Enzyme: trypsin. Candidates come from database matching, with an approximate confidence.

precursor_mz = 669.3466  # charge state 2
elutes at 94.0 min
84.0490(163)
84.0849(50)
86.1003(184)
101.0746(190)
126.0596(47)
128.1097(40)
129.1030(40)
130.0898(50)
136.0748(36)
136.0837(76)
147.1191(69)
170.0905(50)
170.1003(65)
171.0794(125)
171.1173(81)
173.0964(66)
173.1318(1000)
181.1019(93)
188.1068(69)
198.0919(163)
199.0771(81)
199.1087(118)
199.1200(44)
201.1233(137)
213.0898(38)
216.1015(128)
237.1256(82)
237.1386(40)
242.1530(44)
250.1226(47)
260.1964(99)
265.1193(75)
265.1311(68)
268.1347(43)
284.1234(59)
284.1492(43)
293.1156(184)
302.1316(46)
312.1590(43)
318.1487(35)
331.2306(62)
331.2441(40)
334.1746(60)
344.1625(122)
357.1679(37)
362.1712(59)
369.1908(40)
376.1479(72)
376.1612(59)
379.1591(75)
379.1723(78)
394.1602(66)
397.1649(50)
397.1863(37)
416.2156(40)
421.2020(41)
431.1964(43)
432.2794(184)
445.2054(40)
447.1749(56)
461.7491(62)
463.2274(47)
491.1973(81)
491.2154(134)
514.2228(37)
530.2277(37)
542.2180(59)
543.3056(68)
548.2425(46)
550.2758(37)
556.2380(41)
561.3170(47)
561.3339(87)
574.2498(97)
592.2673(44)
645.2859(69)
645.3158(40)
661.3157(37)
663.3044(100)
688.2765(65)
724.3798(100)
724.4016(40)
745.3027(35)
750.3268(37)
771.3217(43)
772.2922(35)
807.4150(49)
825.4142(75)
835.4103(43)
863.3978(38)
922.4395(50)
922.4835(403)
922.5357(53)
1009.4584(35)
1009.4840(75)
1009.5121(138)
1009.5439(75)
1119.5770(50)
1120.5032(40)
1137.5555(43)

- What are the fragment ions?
  y2 (260.20) | y3 (331.23) | y4 (432.28) | y5 (561.32) | y6 (724.38) | y8 (922.48) | y8^2 (461.75) | y9 (1009.51) | y10 (1137.56) | b2 (201.12) | b4 (416.22) | y1-18 (129.10) | y5-18 (543.31) | y7-18 (807.42) | y10-18 (1119.58) | b3-17 (312.16) | a2 (173.13) | int. ETA-18 (284.12) | int. ETA (302.13) | int. PTY (362.17) | int. TYE-18 (376.15) | int. TYE (394.16) | immonium Y (136.07)

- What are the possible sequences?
  SIQSPTYETALK
Match probability: 99%
Competing matches: none close

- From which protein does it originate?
  2-dehydro-3-deoxyphosphooctonate aldolase (kdsA, P56060, Helicobacter pylori), residues 154 to 165.

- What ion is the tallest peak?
  Peak at m/z 173.1318, assigned a2: the first 2 residues (SI), charge 1+, minus CO.

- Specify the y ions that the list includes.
  y2, y3, y4, y5, y6, y8, y9 and y10.